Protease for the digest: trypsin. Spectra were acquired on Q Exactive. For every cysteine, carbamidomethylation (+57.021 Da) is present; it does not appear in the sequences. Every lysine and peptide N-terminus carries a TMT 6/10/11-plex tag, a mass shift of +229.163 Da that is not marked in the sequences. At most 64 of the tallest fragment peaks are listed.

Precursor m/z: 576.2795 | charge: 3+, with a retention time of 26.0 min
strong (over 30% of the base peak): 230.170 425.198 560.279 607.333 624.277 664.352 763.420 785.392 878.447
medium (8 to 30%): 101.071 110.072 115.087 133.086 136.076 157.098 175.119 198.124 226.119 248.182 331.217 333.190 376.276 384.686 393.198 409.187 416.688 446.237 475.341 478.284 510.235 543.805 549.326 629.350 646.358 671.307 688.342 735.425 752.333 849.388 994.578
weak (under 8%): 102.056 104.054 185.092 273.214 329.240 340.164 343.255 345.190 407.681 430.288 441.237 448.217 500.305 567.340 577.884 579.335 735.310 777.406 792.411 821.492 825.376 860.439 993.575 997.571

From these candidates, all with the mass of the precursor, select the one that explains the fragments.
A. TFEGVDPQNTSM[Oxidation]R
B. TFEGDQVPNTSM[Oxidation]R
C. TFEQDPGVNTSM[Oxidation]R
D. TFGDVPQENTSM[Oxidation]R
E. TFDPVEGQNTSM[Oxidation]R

It is A, TFEGVDPQNTSM[Oxidation]R. A count of matched b and y ions gives 13 for A, 8 for B, 7 for C, 6 for D and 7 for E.

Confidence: very high, 99%
Peak assignments: 101.071: Imm-Q; 102.056: Imm-E; 104.054: Imm-M; 157.098: internal-GV; 175.119: y1; 198.124: internal-PQ-CO; 226.119: internal-PQ; 230.170: intact tag; 331.217: b1; 340.164: internal-PQN; 345.190: y3-CH4SO; 393.198: y7-CH4SO²⁺; 409.187: y3; 416.688: y7-NH3²⁺; 425.198: y7²⁺; 446.237: y4-CH4SO; 478.284: b2; 510.235: y4; 560.279: y5-CH4SO; 579.335: a3; 607.333: b3; 624.277: y5; 664.352: b4; 688.342: y6-CH4SO; 735.310: y6-NH3; 735.425: a5; 752.333: y6; 763.420: b5; 785.392: y7-CH4SO; 849.388: y7; 860.439: b6-H2O; 878.447: b6